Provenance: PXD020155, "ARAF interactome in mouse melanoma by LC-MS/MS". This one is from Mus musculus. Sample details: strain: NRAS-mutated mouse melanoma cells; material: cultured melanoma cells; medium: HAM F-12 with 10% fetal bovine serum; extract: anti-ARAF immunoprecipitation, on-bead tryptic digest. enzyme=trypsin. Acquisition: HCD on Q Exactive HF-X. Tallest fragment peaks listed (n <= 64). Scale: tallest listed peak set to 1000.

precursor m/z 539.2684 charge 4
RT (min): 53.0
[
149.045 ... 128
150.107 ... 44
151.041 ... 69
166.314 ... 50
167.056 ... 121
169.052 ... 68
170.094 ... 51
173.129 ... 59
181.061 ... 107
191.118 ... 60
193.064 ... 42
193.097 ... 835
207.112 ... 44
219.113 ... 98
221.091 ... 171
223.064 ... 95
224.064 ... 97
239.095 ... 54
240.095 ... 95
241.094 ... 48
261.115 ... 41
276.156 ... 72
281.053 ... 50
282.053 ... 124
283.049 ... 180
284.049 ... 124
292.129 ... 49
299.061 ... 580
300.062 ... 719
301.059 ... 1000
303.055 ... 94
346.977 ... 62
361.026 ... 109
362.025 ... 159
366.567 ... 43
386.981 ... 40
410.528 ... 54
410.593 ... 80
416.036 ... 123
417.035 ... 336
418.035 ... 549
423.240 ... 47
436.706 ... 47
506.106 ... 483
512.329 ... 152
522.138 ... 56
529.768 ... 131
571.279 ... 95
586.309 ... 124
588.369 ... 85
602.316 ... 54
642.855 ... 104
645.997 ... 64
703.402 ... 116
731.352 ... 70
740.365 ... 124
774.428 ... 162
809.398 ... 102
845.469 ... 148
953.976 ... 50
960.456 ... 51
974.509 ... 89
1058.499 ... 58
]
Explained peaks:
276.156  y2+ +EK
588.369  y5+ +KAI
703.402  y6+ +D
774.428  y7+ +A
845.469  y8+ +A
423.240  y8++
974.509  y9+ +E
602.316  y11++ +TQ
740.365  y13++ +FE
221.091  b2+ +GY
292.129  b3+ +A
731.352  y13-H2O++
193.097  a2+
Sequence: GYAFVHFETQEAADKAIEK, probability 99%
Modifications: none
Elemental formula: C98H144N24O31
Calculated monoisotopic mass: 2153.0429 Da
Error: +0.7 ppm
Bonds covered: 10 of 18
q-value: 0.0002
Source protein: Polyadenylate-binding protein (Pabpc4, Q6PHQ9)
Observed mass: 2153.044 Da
Order not fixed by the main ion series: G1-Y2, F4-H6, F7-E8, T9-Q10, K15-I17, E18-K19